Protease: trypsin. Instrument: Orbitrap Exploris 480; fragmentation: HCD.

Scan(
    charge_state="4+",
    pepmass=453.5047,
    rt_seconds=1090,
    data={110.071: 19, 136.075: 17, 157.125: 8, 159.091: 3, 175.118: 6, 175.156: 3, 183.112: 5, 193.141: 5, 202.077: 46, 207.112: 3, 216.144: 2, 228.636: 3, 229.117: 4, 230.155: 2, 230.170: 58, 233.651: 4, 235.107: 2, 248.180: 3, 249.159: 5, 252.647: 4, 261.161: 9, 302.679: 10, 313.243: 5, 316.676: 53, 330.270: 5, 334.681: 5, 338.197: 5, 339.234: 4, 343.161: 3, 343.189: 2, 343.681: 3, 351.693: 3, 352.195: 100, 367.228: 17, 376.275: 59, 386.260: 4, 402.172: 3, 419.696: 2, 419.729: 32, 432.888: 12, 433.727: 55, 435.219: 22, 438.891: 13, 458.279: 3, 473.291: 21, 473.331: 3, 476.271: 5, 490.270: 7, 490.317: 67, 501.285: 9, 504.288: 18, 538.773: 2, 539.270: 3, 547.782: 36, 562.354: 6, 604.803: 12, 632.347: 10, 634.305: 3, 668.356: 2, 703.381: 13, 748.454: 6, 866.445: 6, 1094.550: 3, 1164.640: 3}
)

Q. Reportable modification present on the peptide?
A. Yes. Mods: a TMT 6/10/11-plex tag on the N-terminus and a TMT 6/10/11-plex tag on K11.

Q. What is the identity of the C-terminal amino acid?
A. K, that is, lysine.

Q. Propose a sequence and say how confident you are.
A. (+229.16)-HHQAYIDNLNK(+229.16)
Assignment confidence: firm
Competing matches: none found

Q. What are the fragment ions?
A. 110.07 [imm H]; 136.08 [imm Y]; 207.11 [internal-AY-CO]; 229.12 [internal-ID]; 230.17 [tag ion]; 235.11 [internal-AY]; 252.65 [b2 2+]; 316.68 [b3 2+]; 339.23 [a1]; 343.16 [internal-IDN]; 343.19 [b4-H2O 2+]; 343.68 [b4-NH3 2+]; 352.20 [b4 2+]; 367.23 [b1]; 376.28 [y1]; 433.73 [b5 2+]; 490.27 [b6 2+]; 490.32 [y2]; 504.29 [b2]; 538.77 [b7-H2O 2+]; 539.27 [b7-NH3 2+]; 547.78 [b7 2+]; 604.80 [b8 2+]; 632.35 [b3]; 703.38 [b4]; 866.45 [b5]; 1094.55 [b7]